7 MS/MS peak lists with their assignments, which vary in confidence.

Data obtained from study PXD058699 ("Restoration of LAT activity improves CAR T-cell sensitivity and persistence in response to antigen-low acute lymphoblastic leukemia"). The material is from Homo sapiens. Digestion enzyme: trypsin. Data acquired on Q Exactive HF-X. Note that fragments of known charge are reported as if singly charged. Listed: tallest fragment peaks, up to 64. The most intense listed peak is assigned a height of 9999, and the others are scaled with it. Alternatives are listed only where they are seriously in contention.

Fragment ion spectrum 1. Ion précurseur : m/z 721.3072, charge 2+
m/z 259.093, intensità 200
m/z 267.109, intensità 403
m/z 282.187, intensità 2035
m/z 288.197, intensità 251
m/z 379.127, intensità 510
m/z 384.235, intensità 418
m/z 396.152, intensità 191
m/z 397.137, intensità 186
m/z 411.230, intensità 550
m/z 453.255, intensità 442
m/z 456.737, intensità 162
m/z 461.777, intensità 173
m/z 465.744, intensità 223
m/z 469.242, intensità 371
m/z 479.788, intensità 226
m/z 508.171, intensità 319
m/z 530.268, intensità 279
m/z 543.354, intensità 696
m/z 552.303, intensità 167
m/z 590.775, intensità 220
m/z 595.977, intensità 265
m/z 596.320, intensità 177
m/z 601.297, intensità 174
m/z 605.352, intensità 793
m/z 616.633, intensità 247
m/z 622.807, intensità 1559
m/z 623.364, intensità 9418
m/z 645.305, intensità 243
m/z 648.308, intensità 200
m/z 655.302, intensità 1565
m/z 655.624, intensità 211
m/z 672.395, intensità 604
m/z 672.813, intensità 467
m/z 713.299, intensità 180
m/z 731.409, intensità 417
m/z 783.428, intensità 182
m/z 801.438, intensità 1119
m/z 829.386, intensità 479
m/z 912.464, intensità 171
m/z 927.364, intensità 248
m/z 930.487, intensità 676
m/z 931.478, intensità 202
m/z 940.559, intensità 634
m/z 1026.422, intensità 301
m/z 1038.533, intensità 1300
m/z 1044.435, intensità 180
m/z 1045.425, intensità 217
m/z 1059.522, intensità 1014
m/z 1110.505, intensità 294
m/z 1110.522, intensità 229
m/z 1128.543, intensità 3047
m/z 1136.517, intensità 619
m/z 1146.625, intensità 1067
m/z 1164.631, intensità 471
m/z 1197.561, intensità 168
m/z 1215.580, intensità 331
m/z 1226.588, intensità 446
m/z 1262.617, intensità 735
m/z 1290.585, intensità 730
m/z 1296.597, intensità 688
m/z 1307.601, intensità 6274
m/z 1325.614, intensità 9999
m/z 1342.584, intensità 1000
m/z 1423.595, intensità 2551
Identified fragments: 282.187 (y2) | 411.230 (y3) | 543.354 (y4) | 672.395 (y5) | 801.438 (y6) | 930.487 (y7) | 465.744 (y7^2) | 1059.522 (y8) | 530.268 (y8^2) | 783.428 (y6-H2O) | 912.464 (y7-H2O) | 456.737 (y7-H2O^2) | 1128.543 (y9-H3PO4) | 1215.580 (y10-H3PO4)
Candidate sequences:
  QSS[+79.9663]EEEEK[+4.0251]ETR[+6.0201] (confidence 70%)
  QS[+79.9663]SEEEEK[+4.0251]ETR[+6.0201] (confidence 25%)
The site of the modification is ambiguous.

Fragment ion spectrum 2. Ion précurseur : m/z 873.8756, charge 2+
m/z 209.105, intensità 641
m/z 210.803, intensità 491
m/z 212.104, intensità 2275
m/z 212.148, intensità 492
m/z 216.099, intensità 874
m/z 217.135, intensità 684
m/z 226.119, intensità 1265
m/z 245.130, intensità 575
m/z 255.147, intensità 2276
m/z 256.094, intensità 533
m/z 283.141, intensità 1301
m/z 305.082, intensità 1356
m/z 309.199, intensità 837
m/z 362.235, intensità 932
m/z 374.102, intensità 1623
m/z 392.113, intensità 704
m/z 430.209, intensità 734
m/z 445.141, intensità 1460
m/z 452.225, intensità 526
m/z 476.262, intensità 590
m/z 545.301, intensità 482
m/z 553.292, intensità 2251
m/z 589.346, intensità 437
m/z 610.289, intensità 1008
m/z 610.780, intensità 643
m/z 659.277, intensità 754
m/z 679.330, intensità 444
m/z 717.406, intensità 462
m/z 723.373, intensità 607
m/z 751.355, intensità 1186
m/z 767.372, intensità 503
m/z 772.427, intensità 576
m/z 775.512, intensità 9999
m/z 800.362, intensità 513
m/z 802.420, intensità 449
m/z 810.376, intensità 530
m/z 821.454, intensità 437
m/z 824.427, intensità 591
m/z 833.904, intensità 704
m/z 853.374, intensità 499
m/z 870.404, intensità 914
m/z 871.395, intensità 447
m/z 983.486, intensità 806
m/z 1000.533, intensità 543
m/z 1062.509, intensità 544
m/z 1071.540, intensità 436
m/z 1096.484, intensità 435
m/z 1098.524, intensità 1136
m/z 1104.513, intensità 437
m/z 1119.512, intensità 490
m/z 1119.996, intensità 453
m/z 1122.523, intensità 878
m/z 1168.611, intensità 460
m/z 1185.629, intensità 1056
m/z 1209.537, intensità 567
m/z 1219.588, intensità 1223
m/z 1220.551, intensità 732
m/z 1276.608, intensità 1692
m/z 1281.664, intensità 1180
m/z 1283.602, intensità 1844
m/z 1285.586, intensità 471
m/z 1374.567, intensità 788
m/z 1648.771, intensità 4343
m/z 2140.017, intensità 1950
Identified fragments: 553.292 (y5) | 659.277 (y12^2) | 1374.567 (y13) | 245.130 (b2) | 430.209 (b4) | 679.330 (y7-H3PO4) | 810.376 (y8-H3PO4) | 1122.523 (y11-H3PO4) | 610.289 (y12-H3PO4^2) | 751.355 (y15-H3PO4^2) | 1096.484 (b11-H3PO4) | 217.135 (a2)
Candidate sequences:
  FPQGPPSQMGS[+79.9663]PMGSR[+6.0201] (confidence 95%)
Molecular formula: C64[13C]6H110N21O25PS2

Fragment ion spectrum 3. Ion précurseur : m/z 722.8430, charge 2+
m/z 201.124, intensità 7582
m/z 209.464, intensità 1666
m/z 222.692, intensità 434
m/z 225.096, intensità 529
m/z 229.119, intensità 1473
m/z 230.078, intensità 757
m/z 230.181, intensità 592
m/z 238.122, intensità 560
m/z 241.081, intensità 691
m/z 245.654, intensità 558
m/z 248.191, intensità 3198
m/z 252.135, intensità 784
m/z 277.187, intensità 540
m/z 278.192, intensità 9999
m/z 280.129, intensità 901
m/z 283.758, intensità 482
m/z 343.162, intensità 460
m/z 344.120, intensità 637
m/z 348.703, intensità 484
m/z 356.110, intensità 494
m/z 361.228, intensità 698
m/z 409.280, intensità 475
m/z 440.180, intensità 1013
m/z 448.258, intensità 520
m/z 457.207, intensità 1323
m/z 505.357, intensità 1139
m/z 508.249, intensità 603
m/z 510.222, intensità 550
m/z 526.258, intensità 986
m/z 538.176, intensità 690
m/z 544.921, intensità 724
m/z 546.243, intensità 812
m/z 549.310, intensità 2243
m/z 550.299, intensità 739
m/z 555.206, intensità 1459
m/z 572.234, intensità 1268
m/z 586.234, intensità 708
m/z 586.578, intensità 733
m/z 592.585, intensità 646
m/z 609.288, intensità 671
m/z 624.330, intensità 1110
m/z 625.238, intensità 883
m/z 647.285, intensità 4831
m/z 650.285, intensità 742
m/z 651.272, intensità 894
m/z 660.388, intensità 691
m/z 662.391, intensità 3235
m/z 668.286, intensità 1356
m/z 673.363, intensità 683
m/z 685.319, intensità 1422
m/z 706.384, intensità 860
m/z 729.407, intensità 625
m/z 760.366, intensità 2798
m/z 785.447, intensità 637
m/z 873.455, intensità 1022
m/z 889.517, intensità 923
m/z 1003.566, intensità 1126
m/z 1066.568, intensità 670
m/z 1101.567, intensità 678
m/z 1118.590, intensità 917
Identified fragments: 278.192 (y2) | 546.243 (y4) | 647.285 (y5) | 760.366 (y6) | 873.455 (y7) | 229.119 (b2) | 572.234 (b5) | 685.319 (b6) | 361.228 (y3-H3PO4) | 448.258 (y4-H3PO4) | 549.310 (y5-H3PO4) | 662.391 (y6-H3PO4) | 889.517 (y8-H3PO4) | 1003.566 (y9-H3PO4) | 1118.590 (y10-H3PO4) | 440.180 (b4-H2O) | 555.206 (b5-NH3) | 668.286 (b6-NH3) | 201.124 (a2) | 230.078 (DN internal) | 343.162 (IDN internal) | 344.120 (DNN internal) | 457.207 (IDNN internal)
Candidate sequences:
  DIDNNLITST[+79.9663]PR[+6.0201] (confidence 95%)
Molecular formula: C50[13C]6H96N17O25P

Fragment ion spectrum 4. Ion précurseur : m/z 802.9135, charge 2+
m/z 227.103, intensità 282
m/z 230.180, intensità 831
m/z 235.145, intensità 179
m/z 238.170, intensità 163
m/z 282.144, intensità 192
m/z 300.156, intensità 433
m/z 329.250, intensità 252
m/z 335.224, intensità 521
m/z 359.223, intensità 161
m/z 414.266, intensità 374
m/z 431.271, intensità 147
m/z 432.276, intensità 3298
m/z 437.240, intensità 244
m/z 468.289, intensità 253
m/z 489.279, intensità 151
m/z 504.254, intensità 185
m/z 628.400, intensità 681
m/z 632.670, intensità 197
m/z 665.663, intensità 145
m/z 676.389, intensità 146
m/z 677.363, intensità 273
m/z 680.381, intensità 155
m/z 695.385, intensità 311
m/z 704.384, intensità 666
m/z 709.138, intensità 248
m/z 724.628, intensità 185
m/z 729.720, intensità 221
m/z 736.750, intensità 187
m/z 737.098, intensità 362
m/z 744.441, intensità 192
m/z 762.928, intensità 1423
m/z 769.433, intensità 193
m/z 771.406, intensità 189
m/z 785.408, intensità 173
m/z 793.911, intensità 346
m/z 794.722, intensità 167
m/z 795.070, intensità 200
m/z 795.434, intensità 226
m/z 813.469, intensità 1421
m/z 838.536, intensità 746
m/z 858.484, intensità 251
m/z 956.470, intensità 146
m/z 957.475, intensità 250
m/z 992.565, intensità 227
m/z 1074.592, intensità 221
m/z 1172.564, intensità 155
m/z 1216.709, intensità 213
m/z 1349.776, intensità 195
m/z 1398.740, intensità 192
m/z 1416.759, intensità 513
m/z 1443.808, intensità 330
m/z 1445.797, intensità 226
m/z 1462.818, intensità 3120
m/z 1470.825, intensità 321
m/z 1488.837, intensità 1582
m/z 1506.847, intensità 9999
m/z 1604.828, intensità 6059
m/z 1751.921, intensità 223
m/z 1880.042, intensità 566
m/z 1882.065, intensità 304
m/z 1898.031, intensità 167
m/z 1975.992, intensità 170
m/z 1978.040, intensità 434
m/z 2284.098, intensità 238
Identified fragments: 468.289 (y4) | 1172.564 (y10) | 744.441 (b8) | 677.363 (y6-NH3) | 489.279 (y9-H3PO4^2) | 1074.592 (y10-H3PO4) | 813.469 (b9-H3PO4) | 793.911 (precursor-H2O^2) | 1604.828 (precursor)
Candidate sequences:
  AAGAR[+6.0201]PLTS[+79.9663]PESLSR[+6.0201] (confidence 90%)
Molecular formula: C51[13C]12H110N21O25P

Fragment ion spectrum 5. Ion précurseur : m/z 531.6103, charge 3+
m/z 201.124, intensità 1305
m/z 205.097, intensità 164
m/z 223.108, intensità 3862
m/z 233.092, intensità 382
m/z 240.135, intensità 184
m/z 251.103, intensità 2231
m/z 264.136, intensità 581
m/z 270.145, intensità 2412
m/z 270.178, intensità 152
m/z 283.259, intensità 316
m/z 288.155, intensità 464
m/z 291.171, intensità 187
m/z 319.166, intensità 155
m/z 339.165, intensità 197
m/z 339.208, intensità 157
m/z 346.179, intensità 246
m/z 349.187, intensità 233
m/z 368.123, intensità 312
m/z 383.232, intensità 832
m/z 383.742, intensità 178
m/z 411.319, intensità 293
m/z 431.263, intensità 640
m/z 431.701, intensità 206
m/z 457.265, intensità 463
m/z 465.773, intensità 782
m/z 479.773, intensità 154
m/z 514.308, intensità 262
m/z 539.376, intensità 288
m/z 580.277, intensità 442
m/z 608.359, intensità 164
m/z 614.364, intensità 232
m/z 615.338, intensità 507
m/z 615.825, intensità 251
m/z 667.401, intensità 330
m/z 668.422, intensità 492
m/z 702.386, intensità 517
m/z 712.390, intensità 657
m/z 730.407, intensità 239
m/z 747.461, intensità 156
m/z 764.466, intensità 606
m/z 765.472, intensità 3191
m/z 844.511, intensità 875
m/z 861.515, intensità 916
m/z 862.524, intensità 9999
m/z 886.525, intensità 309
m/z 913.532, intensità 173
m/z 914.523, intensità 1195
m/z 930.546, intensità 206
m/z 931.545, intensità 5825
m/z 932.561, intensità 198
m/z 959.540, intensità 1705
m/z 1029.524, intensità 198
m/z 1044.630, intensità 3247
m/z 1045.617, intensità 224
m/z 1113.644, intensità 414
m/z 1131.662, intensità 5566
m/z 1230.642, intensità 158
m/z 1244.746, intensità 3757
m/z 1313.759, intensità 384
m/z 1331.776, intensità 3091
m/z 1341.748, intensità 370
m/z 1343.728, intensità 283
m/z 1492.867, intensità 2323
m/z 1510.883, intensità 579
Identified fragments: 283.259 (y2) | 411.319 (y3) | 539.376 (y4) | 668.422 (y5) | 765.472 (y6) | 862.524 (y7) | 1029.524 (y8) | 251.103 (b2) | 747.461 (y6-H2O) | 844.511 (y7-H2O) | 931.545 (y8-H3PO4) | 1044.630 (y9-H3PO4) | 1131.662 (y10-H3PO4) | 1244.746 (y11-H3PO4) | 1331.776 (y12-H3PO4) | 233.092 (b2-H2O) | 346.179 (b3-H2O) | 223.108 (a2) | 201.124 (SI internal) | 270.145 (SIS-H2O internal) | 288.155 (SIS internal) | 368.123 (SLS[+79.9663] internal) | 580.277 (PPEQQ internal) | 615.338 (PEQQK[+4.0251] internal) | 712.390 (PPEQQK[+4.0251] internal)
Candidate sequences:
  YSISLS[+79.9663]PPEQQK[+4.0251]K[+4.0251] (confidence 99%)
Molecular formula: C67H102[2H]8N17O25P

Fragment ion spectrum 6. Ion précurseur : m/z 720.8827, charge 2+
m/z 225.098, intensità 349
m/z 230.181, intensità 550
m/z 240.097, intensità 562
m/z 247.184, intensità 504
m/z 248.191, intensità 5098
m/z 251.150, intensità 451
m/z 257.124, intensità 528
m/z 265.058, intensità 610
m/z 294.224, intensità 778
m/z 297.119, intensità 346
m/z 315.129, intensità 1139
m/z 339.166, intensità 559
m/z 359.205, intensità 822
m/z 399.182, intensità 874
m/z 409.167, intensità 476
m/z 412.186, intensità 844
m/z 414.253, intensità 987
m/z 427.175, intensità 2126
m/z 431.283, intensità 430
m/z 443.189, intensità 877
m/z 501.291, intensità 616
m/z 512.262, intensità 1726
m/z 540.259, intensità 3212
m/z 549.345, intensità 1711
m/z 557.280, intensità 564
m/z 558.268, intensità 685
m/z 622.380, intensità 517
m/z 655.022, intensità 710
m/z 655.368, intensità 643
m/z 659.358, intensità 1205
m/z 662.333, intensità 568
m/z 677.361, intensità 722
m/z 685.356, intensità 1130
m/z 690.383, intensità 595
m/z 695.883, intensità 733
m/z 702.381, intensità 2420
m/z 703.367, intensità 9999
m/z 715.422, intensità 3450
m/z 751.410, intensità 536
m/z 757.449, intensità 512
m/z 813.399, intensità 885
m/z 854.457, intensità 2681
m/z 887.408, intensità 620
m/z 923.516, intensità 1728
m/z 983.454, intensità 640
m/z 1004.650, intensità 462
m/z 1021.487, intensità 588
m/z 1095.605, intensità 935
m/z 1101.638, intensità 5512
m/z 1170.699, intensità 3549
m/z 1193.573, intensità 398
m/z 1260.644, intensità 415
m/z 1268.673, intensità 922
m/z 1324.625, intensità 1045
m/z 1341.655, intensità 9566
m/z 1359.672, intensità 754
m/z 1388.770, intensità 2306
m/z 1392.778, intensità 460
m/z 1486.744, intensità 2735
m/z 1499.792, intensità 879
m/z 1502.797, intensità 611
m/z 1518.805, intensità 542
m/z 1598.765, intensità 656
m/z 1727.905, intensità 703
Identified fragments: 248.191 (y2) | 1268.673 (y11) | 1193.573 (b11) | 230.181 (y2-H2O) | 549.345 (y5-NH3) | 1170.699 (y11-H3PO4) | 339.166 (b4-H3PO4) | 1095.605 (b11-H3PO4)
Candidate sequences:
  TAPS[+79.9663]PLVEAK[+4.0251]DPK[+4.0251] (confidence 55%)

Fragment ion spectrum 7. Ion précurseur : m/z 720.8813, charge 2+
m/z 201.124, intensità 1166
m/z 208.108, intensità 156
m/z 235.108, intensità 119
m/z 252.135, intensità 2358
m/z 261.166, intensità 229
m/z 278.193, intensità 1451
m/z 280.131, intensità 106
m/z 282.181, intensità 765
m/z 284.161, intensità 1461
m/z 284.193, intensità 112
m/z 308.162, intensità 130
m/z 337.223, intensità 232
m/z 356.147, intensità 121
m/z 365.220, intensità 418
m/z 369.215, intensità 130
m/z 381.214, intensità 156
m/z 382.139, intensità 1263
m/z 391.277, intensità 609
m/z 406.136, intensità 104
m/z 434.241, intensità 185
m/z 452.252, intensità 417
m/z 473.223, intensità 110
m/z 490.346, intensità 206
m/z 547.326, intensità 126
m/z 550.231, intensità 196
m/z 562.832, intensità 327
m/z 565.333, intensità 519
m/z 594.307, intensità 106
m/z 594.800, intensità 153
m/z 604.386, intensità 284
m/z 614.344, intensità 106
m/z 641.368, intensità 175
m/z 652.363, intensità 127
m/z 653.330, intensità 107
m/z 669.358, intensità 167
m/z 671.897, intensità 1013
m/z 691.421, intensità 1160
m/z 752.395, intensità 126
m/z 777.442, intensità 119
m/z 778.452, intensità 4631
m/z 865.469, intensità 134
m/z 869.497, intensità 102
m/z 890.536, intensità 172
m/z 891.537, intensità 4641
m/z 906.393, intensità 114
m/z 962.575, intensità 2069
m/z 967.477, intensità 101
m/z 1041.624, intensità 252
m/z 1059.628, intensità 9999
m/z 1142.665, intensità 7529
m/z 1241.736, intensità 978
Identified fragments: 278.193 (y2) | 391.277 (y3) | 490.346 (y4) | 604.386 (y5) | 691.421 (y6) | 778.452 (y7) | 891.537 (y8) | 962.575 (y9) | 1059.628 (y10) | 201.124 (b2) | 382.139 (b3) | 550.231 (b5) | 261.166 (y2-NH3) | 1041.624 (y10-H2O) | 1142.665 (y11-H3PO4) | 1241.736 (y12-H3PO4) | 284.161 (b3-H3PO4) | 381.214 (b4-H3PO4) | 452.252 (b5-H3PO4) | 565.333 (b6-H3PO4) | 652.363 (b7-H3PO4) | 671.897 (precursor-H3PO4^2) | 282.181 (PAL internal) | 369.215 (PALS internal)
Candidate sequences:
  TVT[+79.9663]PALSSNVLPR[+6.0201] (confidence 99%)
Molecular formula: C53[13C]6H104N17O22P